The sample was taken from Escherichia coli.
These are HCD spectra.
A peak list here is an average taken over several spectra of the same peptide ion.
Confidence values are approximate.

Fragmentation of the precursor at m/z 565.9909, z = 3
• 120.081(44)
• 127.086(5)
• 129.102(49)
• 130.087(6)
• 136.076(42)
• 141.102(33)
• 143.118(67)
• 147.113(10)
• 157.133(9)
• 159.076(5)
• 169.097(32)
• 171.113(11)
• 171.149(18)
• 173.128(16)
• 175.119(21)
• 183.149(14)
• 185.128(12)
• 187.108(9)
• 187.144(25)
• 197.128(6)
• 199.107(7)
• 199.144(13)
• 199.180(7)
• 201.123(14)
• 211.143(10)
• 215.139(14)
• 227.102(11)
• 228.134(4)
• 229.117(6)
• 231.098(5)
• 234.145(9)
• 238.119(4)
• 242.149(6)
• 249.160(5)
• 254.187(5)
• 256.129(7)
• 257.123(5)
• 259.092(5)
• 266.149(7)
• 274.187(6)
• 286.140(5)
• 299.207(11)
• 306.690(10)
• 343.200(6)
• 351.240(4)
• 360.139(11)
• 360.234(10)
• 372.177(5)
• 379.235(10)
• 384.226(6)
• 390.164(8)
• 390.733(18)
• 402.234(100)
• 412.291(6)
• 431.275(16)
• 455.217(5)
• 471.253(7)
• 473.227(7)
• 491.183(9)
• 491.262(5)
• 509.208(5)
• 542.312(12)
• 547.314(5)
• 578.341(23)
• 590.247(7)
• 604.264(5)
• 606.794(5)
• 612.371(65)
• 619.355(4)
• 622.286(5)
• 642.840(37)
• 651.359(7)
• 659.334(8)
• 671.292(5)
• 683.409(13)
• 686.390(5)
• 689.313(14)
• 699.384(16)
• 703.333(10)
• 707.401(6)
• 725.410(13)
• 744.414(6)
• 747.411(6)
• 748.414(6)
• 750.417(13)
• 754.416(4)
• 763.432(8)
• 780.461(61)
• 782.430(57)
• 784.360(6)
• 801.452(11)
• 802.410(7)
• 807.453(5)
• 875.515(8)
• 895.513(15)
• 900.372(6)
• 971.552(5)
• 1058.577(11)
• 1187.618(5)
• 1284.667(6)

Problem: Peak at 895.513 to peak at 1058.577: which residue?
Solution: With a residue mass of 163.063, tyrosine (Y) matches the gap of 163.064.

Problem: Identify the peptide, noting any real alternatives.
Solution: [Carbamidomethyl]-IKLPEYLGFFAGKR (0.98)

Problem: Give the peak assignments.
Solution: 175.119 -> y1+ | 360.234 -> y3+ | 431.275 -> y4+ | 578.341 -> y5+ | 725.410 -> y6+ | 782.430 -> y7+ | 895.513 -> y8+ | 1058.577 -> y9+ | 1187.618 -> y10+ | 1284.667 -> y11+ | 642.840 -> y11++ | 699.384 -> y12++ | 763.432 -> y13++ | 171.113 -> b1+ | 299.207 -> b2+ | 412.291 -> b3+ | 801.452 -> b6+ | 971.552 -> b8+ | 754.416 -> y13-H2O++ | 141.102 -> b2-H2O++ | 143.118 -> a1+ | 390.164 -> int PEY | 120.081 -> immonium F | 136.076 -> immonium Y